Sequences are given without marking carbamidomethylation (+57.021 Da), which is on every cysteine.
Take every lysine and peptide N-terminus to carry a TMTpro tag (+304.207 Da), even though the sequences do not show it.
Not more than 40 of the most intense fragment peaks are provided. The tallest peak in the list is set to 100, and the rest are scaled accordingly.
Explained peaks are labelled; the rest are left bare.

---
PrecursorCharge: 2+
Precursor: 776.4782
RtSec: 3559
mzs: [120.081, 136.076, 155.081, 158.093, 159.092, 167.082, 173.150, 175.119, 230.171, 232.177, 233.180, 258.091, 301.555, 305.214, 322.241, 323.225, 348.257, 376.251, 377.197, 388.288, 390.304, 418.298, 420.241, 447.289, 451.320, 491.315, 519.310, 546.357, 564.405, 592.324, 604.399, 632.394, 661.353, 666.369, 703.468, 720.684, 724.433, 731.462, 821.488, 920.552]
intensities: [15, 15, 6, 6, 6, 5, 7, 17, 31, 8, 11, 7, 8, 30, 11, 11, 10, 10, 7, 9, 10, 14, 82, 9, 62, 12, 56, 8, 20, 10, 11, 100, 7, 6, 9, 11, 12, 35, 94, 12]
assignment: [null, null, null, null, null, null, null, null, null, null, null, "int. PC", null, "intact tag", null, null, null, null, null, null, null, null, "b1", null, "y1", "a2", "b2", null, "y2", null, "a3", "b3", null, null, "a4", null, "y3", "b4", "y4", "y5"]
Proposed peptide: DVLVPCLK, probability 0.99
Modified residues: only the fixed ones
Molecular formula: C58[13C]14H124N12[15N]4O18S
Error: +4.3 ppm
Share of listed intensity explained: 67%
Taxon: Rattus norvegicus
Precursor neutral mass: 1550.942 Da
Order taken from the database: none

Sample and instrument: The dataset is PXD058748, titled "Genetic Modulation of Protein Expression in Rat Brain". Origin (species): Rattus norvegicus. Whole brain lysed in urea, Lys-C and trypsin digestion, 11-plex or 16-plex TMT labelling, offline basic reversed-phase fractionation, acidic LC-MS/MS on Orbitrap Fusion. Sample details: material: whole brain. Protein digestion was performed with trypsin. For these measurements the instrument was Orbitrap Fusion and fragmentation was done by HCD.